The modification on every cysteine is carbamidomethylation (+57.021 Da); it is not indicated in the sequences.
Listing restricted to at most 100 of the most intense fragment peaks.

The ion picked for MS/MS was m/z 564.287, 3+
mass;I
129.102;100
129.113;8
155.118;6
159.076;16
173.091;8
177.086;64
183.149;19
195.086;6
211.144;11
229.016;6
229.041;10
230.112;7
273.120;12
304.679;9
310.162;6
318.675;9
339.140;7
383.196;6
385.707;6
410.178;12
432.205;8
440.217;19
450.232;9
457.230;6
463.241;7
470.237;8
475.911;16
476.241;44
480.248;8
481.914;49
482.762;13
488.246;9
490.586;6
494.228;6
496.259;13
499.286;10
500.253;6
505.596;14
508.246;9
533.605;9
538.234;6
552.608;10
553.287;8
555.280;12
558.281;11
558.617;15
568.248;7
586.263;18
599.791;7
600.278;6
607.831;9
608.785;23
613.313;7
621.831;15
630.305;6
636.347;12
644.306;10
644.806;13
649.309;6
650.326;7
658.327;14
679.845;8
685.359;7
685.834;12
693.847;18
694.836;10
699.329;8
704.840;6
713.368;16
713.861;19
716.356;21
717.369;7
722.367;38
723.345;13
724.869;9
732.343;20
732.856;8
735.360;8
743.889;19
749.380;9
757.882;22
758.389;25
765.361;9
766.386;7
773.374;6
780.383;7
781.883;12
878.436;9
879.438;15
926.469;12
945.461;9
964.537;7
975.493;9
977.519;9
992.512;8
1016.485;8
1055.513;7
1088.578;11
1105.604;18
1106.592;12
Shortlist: {"KVAEAHENIIHGSGATG": 0.99}
Elemental formula: C71H115N23O25
Monoisotopic mass: 1689.8434 Da
Backbone bonds with an ion: 12 of 16
Protein's organism: Homo sapiens
Measured neutral mass: 1689.839 Da
Order not shown by the fragments: A3-A5, G12-S13, T16-G17
Fragment annotation:
177.086: y2
586.263: y7
699.329: y8
926.469: y10
1055.513: y11
732.343: y15^2
781.883: y16^2
499.286: b5
636.347: b6
318.675: b6^2
383.196: b7^2
879.438: b8
440.217: b8^2
992.512: b9
1105.604: b10
621.831: b11^2
693.847: b13^2
722.367: b14^2
757.882: b15^2
159.076: y2-18
230.112: y3-18
568.248: y7-18
723.345: y15-18^2
773.374: y16-17^2
211.144: b2-17
310.162: b6-17^2
975.493: b9-17
488.246: b9-17^2
1088.578: b10-17
613.313: b11-17^2
685.359: b13-17^2
713.368: b14-18^2
713.861: b14-17^2
749.380: b15-17^2
558.281: p-18^3
558.617: p-17^3
273.120: int GSGA
339.140: int HGSG
758.389: b15^2 iso1

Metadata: Material from Homo sapiens was analysed. Recorded for this sample: material: frontal cortex; clinical group: Alzheimer's disease. Proteins were digested with Lys-N. Acquisition details: instrument Orbitrap Eclipse, fragmentation HCD.